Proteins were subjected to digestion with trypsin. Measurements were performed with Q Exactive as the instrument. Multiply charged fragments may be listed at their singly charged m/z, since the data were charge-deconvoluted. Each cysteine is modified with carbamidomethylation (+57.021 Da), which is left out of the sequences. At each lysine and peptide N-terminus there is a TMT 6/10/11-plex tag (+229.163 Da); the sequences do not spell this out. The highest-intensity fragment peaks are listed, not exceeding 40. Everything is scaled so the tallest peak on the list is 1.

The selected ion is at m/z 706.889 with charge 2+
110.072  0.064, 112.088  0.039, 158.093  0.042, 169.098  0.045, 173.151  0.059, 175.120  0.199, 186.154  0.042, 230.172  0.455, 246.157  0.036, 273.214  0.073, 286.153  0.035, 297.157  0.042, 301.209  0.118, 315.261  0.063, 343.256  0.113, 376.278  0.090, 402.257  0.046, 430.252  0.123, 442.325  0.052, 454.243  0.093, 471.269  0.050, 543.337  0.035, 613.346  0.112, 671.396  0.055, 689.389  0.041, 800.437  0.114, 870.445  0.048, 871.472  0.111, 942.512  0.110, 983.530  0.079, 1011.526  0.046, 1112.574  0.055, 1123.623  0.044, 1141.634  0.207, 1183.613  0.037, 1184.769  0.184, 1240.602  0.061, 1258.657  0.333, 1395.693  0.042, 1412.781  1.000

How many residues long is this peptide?
The peptide is 12 residues long.

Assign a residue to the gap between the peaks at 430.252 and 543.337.
Here the gap is 113.085, a match for leucine or isoleucine (L/I) with its residue mass of 113.084.

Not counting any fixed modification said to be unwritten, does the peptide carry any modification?
Negative.

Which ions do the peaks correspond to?
y1+	175.120
y4+	471.269
y6+	613.346
y9+	870.445
y10+	983.530
y11+	1112.574
b1+	301.209
b2+	430.252
b3+	543.337
b5+	671.396
b6+	800.437
b7+	871.472
b8+	942.512
y1-NH3+	158.093
y2-NH3+	286.153
y4-NH3+	454.243
a1+	273.214
a2+	402.257
precursor+	1412.781
internal-PAQ	297.157
R-NH3 immonium	112.088
intact tag	230.172

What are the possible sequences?
AELGAEAAPAQR - 99%

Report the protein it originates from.
Probable extra-cytoplasmic solute receptor (H16_A0198, Q0KF71), residues 288 to 299.

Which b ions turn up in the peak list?
b1, b2, b3, b5, b6, b7 and b8.

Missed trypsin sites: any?
Zero missed sites.

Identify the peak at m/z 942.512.
m/z 942.512 is identified as b8+, representing the first 8 residues (AELGAEAA), charge 1+.